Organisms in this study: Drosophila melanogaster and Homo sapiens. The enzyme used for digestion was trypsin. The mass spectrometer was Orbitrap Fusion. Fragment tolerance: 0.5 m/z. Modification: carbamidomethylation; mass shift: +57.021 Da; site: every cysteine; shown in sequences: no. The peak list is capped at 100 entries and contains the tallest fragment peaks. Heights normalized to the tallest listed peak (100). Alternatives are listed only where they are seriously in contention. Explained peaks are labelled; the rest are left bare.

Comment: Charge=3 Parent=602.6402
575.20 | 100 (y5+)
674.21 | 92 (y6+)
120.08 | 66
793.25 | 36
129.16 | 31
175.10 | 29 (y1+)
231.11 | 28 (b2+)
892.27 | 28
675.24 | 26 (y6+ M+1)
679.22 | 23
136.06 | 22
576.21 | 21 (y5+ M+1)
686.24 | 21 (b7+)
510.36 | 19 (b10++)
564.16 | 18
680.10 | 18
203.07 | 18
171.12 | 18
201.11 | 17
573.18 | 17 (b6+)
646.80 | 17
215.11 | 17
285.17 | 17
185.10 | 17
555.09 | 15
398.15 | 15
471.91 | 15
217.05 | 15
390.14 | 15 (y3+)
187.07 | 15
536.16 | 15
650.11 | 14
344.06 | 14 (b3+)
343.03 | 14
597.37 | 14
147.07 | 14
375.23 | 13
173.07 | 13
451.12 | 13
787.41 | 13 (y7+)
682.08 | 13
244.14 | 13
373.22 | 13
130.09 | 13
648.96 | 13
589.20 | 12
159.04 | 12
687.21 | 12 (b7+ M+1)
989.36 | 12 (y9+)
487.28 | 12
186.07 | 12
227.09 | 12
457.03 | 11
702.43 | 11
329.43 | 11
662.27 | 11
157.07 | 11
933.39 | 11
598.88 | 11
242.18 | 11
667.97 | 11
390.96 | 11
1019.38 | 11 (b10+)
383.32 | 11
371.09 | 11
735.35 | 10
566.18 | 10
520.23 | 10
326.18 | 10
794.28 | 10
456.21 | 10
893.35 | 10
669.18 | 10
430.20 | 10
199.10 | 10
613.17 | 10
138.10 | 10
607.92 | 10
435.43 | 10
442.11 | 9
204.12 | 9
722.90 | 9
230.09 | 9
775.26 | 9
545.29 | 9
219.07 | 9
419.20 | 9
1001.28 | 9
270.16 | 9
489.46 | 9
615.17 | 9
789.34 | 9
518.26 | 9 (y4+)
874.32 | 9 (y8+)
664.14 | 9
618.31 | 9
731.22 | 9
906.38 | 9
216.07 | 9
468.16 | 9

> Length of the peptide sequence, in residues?
Peptide length = 17 residues.

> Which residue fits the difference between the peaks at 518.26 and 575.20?
Here the gap is 56.94, a match for glycine (G) with its residue mass of 57.02.

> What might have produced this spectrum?
TELTGALMDSIVGQSQR
Certainty: secure

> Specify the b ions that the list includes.
b2, b3, b6, b7 and b10.

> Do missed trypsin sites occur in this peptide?
None present.

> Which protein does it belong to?
G2/mitotic-specific cyclin-B (CycB, P20439, Drosophila melanogaster), residues 513 to 529 (not unique: other genes encoding it, 1).

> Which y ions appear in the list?
y1, y3, y4, y5, y6, y7, y8 and y9.